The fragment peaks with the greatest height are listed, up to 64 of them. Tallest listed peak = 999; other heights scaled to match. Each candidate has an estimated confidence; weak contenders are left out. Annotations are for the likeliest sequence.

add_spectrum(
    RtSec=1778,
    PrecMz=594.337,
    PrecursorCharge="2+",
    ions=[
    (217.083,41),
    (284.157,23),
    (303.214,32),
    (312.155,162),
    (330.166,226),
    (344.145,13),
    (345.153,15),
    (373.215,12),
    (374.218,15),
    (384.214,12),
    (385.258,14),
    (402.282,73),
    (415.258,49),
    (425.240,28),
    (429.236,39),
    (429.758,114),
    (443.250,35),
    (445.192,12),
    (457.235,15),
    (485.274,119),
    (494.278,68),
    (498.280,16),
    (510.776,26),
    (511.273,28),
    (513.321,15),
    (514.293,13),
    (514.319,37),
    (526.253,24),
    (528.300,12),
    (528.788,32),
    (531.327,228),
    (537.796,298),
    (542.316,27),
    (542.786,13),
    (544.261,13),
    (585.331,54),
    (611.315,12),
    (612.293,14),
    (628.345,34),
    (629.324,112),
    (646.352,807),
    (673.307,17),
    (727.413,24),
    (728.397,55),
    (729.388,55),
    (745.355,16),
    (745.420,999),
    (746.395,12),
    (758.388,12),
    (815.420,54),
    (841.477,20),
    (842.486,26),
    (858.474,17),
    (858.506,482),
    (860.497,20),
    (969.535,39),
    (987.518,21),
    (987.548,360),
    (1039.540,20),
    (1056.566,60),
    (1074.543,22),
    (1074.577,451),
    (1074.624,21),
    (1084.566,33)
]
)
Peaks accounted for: [(217.083, "internal-SE"), (303.214, "y2"), (312.155, "b3-H2O"), (330.166, "b3"), (344.145, "internal-VDE"), (373.215, "y6++"), (385.258, "y3-NH3"), (402.282, "y3"), (415.258, "a4"), (425.240, "b4-H2O"), (429.236, "internal-SELV"), (429.758, "y7++"), (443.250, "b4"), (485.274, "y8-H2O++"), (494.278, "y8++"), (498.280, "b9-H2O++"), (513.321, "y4-H2O"), (514.293, "y4-NH3"), (528.788, "y9-H2O++"), (531.327, "y4"), (537.796, "y9++"), (542.316, "b5"), (585.331, "prec-H2O++"), (628.345, "y5-H2O"), (629.324, "y5-NH3"), (646.352, "y5"), (727.413, "y6-H2O"), (728.397, "y6-NH3"), (745.420, "y6"), (841.477, "y7-NH3"), (858.506, "y7"), (969.535, "y8-H2O"), (987.548, "y8"), (1056.566, "y9-H2O"), (1074.577, "y9")]
Matches:
* ISELVDEVKR, 99%
Chemical formula: C51H90N14O18
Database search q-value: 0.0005
Residues the ladder does not order: K9-R10

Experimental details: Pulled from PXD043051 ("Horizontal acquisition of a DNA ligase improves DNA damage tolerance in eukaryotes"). Species of origin: Adineta vaga. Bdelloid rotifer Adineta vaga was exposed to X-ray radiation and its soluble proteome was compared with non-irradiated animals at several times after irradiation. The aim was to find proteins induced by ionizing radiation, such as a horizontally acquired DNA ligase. Experimental condition: material: whole animal soluble protein extract. Proteolysis was carried out with trypsin. The mass spectrometer was timsTOF Pro.